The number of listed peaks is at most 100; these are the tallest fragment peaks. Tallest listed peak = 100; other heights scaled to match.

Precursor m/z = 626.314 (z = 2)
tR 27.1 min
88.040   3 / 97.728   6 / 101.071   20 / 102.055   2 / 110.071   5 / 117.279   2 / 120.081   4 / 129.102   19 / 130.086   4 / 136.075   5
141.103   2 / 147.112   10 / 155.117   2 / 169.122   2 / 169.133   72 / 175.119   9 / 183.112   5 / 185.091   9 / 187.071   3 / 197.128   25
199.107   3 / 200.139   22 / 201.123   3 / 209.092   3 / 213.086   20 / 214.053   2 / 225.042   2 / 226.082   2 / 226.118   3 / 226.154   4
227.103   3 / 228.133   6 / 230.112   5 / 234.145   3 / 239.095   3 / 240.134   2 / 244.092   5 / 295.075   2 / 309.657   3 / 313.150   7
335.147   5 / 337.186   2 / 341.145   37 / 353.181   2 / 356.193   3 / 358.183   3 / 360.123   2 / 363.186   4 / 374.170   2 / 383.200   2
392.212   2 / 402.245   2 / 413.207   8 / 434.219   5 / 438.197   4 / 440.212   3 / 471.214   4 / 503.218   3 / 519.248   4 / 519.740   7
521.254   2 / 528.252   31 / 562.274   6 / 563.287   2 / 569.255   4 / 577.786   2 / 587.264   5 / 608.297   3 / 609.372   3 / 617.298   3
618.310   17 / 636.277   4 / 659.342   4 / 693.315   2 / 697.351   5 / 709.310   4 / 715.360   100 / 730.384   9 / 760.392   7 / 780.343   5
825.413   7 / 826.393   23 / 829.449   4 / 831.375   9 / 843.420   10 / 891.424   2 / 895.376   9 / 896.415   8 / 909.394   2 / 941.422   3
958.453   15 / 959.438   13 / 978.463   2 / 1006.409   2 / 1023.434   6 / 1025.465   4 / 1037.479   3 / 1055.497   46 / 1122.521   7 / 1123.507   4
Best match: PVPDQPPSASEK, 99%
Mods: none; Elemental formula: C54H86N14O20; Theoretical neutral mass: 1250.6143 Da; Share of listed intensity explained: 68%; Bond coverage: 10 of 11; Protein's organism: Mus musculus; Order not fixed by the main ion series: S10-E11
Fragment annotation: y7 (715.360), a2 (169.133), y10 (1055.497), internal-PDQ (341.145), y10^2 (528.252), b2 (197.128), y8-NH3 (826.393), internal-PD (213.086), immonium Q (101.071), y1-H2O (129.102), y6 (618.310), y9 (958.453), b10-NH3 (959.438), y8 (843.420), y1 (147.112), internal-PS (185.091), y8-H2O^2 (413.207), y10-NH3^2 (519.740), y8-H2O (825.413), y7-H2O (697.351), y4 (434.219), internal-DQ (244.092), y3 (363.186), internal-PDQP (438.197), y1-NH3 (130.086), internal-PPSASE (569.255), y9-NH3^2 (471.214), y9-NH3 (941.422), internal-QP (226.118), y10-H2O (1037.479), y6^2 (309.657), y7^2 (358.183), immonium D (88.040), internal-VPDQ (440.212), y11^2 (577.786), y5 (521.254), internal-PPSA (353.181), immonium E (102.055)

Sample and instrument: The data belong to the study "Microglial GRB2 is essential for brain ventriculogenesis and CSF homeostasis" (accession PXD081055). The sample is from Mus musculus. Conditions of this sample: material: whole brain; genotype: wild type (Grb2 fl/fl control). Protease for the digest: trypsin. Spectra from Q Exactive Plus, fragmentation method HCD.